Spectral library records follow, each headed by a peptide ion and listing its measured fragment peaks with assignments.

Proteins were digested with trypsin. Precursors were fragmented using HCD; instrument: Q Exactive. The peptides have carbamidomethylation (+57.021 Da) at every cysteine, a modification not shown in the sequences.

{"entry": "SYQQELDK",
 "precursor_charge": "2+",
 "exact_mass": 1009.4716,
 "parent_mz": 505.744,
 "mz": [101.071, 120.081, 129.103, 130.087, 136.076, 147.113, 160.076, 169.134, 175.119, 178.086, 181.097, 183.114, 223.108, 223.135, 226.156, 233.132, 240.098, 244.130, 244.167, 251.103, 257.126, 258.109, 260.144, 262.140, 279.136, 280.138, 289.207, 292.129, 326.135, 369.139, 371.692, 375.172, 375.223, 379.165, 386.170, 404.198, 418.704, 441.235, 473.233, 481.241, 486.269, 488.263, 501.251, 569.309, 572.287, 596.275, 614.316, 615.300, 632.325, 634.305, 684.331, 685.333, 709.417, 725.350, 726.340, 742.375, 743.359, 748.330, 749.336, 750.330, 758.349, 760.386, 808.406, 872.401],
 "int": [10, 3, 12, 4, 23, 12, 1, 6, 6, 7, 2, 3, 100, 1, 3, 10, 7, 1, 4, 9, 3, 1, 1, 14, 2, 3, 2, 3, 3, 7, 7, 1, 9, 2, 3, 3, 2, 3, 3, 2, 7, 2, 12, 2, 2, 4, 5, 9, 13, 3, 4, 8, 2, 3, 1, 11, 31, 3, 7, 2, 4, 24, 1, 4],
 "annotation": ["immonium Q", "", "y1-H2O+", "y1-NH3+", "immonium Y", "y1+", "", "", "", "", "", "", "a2+", "", "", "", "int QE-H2O", "y2-H2O+", "", "b2+", "int QQ", "int QE", "", "y2+", "", "", "", "int YQ", "", "", "y6-H2O++", "", "y3+", "b3+", "int QQE", "", "", "", "", "", "", "", "", "", "", "", "y5-H2O+", "y5-NH3+", "y5+", "", "", "", "", "", "", "y6-H2O+", "y6-NH3+", "", "", "", "", "y6+", "", ""]}
Assignment confidence: 99%

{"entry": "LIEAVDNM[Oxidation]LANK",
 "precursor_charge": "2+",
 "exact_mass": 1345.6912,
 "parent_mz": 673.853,
 "mz": [110.072, 120.081, 129.102, 130.087, 136.076, 147.113, 159.077, 159.092, 175.119, 185.093, 185.165, 199.181, 211.144, 215.348, 226.119, 227.176, 228.134, 233.164, 235.120, 242.186, 260.197, 261.157, 301.188, 301.519, 302.193, 330.193, 332.195, 356.221, 374.209, 414.198, 470.237, 511.267, 529.740, 543.248, 543.741, 552.803, 571.214, 616.783, 628.325, 646.334, 655.338, 656.320, 664.811, 665.312, 684.404, 706.359, 757.381, 821.388, 822.380, 856.447, 920.455, 927.487, 976.467, 991.493, 1038.525, 1056.532, 1058.463, 1064.462, 1085.481, 1086.463, 1102.514, 1103.553, 1104.601, 1120.529],
 "int": [30, 25, 64, 16, 11, 25, 8, 11, 33, 5, 5, 100, 8, 7, 5, 44, 5, 19, 26, 5, 16, 17, 5, 5, 10, 15, 5, 18, 12, 22, 15, 11, 14, 10, 5, 12, 5, 25, 21, 22, 13, 32, 9, 9, 5, 8, 10, 28, 11, 9, 17, 14, 16, 23, 8, 23, 13, 5, 13, 18, 10, 10, 15, 39],
 "annotation": ["", "", "y1-H2O+", "y1-NH3+", "", "y1+", "", "", "", "", "", "a2+", "", "", "", "b2+", "", "", "", "", "", "y2+", "", "", "", "", "y3+", "b3+", "", "", "", "", "", "", "", "", "", "", "", "", "", "", "", "", "", "y6+", "", "y7+", "", "", "y8+", "", "", "y9+", "", "y10-CH4SO+", "", "", "", "", "y10-H2O+", "", "", "y10+"]}
Assignment confidence: 98%

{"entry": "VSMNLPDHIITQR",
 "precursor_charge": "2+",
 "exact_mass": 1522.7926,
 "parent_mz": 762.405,
 "mz": [104.053, 108.832, 110.072, 120.081, 129.103, 133.043, 136.076, 141.103, 147.113, 169.098, 175.119, 187.109, 200.140, 228.135, 232.112, 232.140, 246.091, 260.107, 279.135, 300.138, 301.189, 301.502, 333.123, 384.235, 389.149, 404.232, 432.191, 442.281, 446.207, 458.177, 476.190, 490.271, 500.258, 517.299, 539.331, 545.276, 546.815, 603.835, 630.392, 649.344, 669.354, 702.395, 704.363, 712.869, 713.370, 718.360, 744.409, 745.392, 753.897, 767.453, 817.418, 882.490, 904.455, 961.517, 962.517, 979.534, 1007.520, 1051.524, 1092.618, 1138.550, 1206.656, 1207.674, 1249.582, 1267.594],
 "int": [9, 4, 7, 5, 4, 6, 6, 4, 5, 5, 11, 8, 4, 4, 49, 4, 11, 22, 4, 8, 6, 4, 12, 4, 11, 9, 15, 6, 7, 5, 4, 14, 6, 15, 33, 10, 6, 6, 9, 6, 10, 26, 4, 9, 10, 4, 4, 5, 9, 18, 6, 5, 24, 3, 4, 100, 3, 15, 8, 24, 10, 5, 6, 33],
 "annotation": ["immonium M", "", "immonium H", "", "", "", "", "", "", "b2-H2O+", "y1+", "b2+", "int NL-CO", "int NL", "", "", "int MN", "", "", "b3-H2O+", "", "", "int SMN", "y6++", "", "y3+", "b4+", "", "int SMNL", "", "", "y8++", "", "", "", "b5+", "y9++", "y10++", "y5+", "", "y11++", "", "y12-NH3++", "y12++", "y12++ iso1", "", "", "", "prec-NH3++", "y6+", "", "y7+", "", "y8-H2O+", "y8-NH3+", "y8+", "", "", "y9+", "", "y10+", "", "", ""]}
Assignment confidence: 99%

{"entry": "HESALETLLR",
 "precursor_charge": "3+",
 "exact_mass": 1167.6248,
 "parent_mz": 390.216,
 "mz": [101.072, 102.055, 104.053, 110.072, 120.081, 127.051, 129.102, 130.050, 130.087, 136.076, 145.061, 147.113, 156.077, 157.133, 166.061, 173.056, 173.128, 175.119, 183.113, 186.124, 187.144, 197.129, 199.071, 199.181, 201.124, 204.135, 207.113, 215.139, 215.250, 235.119, 239.114, 243.134, 249.098, 267.109, 271.177, 280.165, 288.203, 291.166, 298.180, 301.496, 336.129, 354.141, 355.071, 372.229, 397.184, 401.289, 407.168, 425.118, 425.179, 477.267, 502.335, 510.271, 520.253, 538.262, 545.312, 549.358, 550.365, 554.293, 595.354, 606.306, 613.367, 631.374, 667.308, 801.493],
 "int": [4, 87, 6, 93, 75, 4, 29, 18, 21, 26, 11, 47, 14, 20, 6, 12, 5, 70, 12, 4, 16, 4, 4, 20, 14, 27, 16, 13, 5, 15, 13, 5, 7, 48, 19, 4, 82, 41, 4, 6, 12, 27, 6, 26, 14, 51, 41, 5, 100, 23, 96, 20, 11, 49, 5, 7, 23, 14, 11, 6, 55, 43, 7, 6],
 "annotation": ["", "immonium E", "", "immonium H", "", "", "", "", "", "", "", "", "", "", "", "", "", "y1+", "", "", "int TL-CO", "int TL-H2O", "", "", "", "", "", "int TL", "", "", "a2+", "int LE", "b2-H2O+", "b2+", "y2-NH3+", "", "y2+", "", "", "", "b3-H2O+", "b3+", "", "", "a4+", "y3+", "b4-H2O+", "", "b4+", "", "y4+", "a5+", "b5-H2O+", "b5+", "", "", "", "", "", "", "y5-H2O+", "y5+", "b6+", ""]}
Assignment confidence: 99%

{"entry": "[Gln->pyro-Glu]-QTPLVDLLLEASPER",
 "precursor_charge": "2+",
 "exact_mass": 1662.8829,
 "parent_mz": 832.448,
 "mz": [101.071, 102.055, 104.053, 120.081, 126.951, 129.102, 136.076, 147.113, 159.092, 175.119, 183.150, 201.124, 211.145, 213.086, 215.140, 227.102, 229.119, 231.096, 243.133, 244.093, 261.159, 266.115, 282.218, 292.130, 301.512, 310.140, 310.210, 328.187, 342.200, 351.205, 384.188, 386.139, 395.229, 401.215, 423.224, 425.240, 471.221, 488.248, 494.297, 499.228, 522.294, 538.326, 559.285, 619.307, 637.320, 651.410, 670.319, 688.201, 688.327, 690.339, 702.383, 722.409, 726.910, 750.404, 783.395, 801.412, 863.484, 914.496, 976.574, 1027.581, 1051.547, 1125.583, 1142.606, 1241.677],
 "int": [2, 6, 4, 30, 3, 4, 13, 3, 6, 27, 24, 3, 24, 3, 4, 6, 3, 2, 7, 3, 3, 6, 9, 14, 9, 54, 6, 3, 4, 3, 11, 3, 40, 54, 79, 59, 3, 75, 12, 3, 50, 8, 58, 3, 71, 4, 3, 3, 77, 3, 2, 3, 2, 47, 3, 88, 23, 56, 2, 29, 3, 4, 100, 24],
 "annotation": ["immonium Q", "immonium E", "", "", "", "", "", "", "", "y1+", "int PL-CO", "int DL-CO", "int PL", "b2+", "int LE-CO", "int PE", "int DL", "", "int LE", "", "", "", "", "b3-H2O+", "", "b3+", "", "int LVD", "", "", "y3-NH3+", "", "a4+", "y3+", "b4+", "int PLVD", "y4-NH3+", "y4+", "a5+", "", "b5+", "int PLVDL", "y5+", "b6-H2O+", "b6+", "int PLVDLL", "y6-H2O+", "", "y6+", "", "", "a7+", "", "b7+", "y7-H2O+", "y7+", "b8+", "y8+", "b9+", "y9+", "", "y10-NH3+", "y10+", "y11+"]}
Assignment confidence: 99%

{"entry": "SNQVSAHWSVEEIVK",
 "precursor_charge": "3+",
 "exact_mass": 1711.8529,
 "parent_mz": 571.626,
 "mz": [101.071, 104.053, 110.072, 115.051, 120.081, 129.103, 130.087, 131.082, 136.076, 138.056, 143.119, 146.060, 147.113, 157.061, 159.077, 159.092, 173.129, 175.119, 182.130, 185.056, 185.165, 186.124, 196.144, 201.124, 202.083, 213.160, 214.118, 227.175, 244.166, 246.181, 271.177, 288.203, 296.135, 302.113, 313.115, 330.141, 367.160, 428.249, 466.269, 554.262, 555.255, 563.800, 604.281, 629.363, 635.349, 640.289, 642.835, 643.335, 656.313, 692.369, 703.349, 705.845, 716.420, 747.879, 748.386, 750.369, 768.347, 803.449, 816.436, 839.383, 851.425, 919.467, 931.519, 989.534],
 "int": [28, 11, 62, 11, 100, 35, 28, 10, 39, 17, 17, 14, 35, 15, 16, 25, 10, 31, 20, 13, 10, 20, 10, 10, 23, 11, 12, 11, 11, 12, 10, 11, 11, 11, 10, 11, 17, 12, 15, 14, 21, 22, 13, 12, 10, 16, 19, 20, 12, 18, 18, 12, 11, 11, 18, 10, 14, 22, 19, 16, 11, 10, 12, 23],
 "annotation": ["immonium Q", "", "immonium H", "", "", "y1-H2O+", "y1-NH3+", "", "", "", "", "", "y1+", "", "", "immonium W", "", "", "", "b2-NH3+", "", "", "", "", "b2+", "", "", "", "", "y2+", "", "", "int SAH", "", "b3-NH3+", "b3+", "", "", "", "", "", "y9++", "b11-H2O++", "", "", "", "y11++", "y11++ iso1", "", "y12++", "", "", "y6+", "y13-NH3++", "y13-NH3++ iso1", "", "", "y7+", "", "", "", "", "", "y8+"]}
Assignment confidence: 99%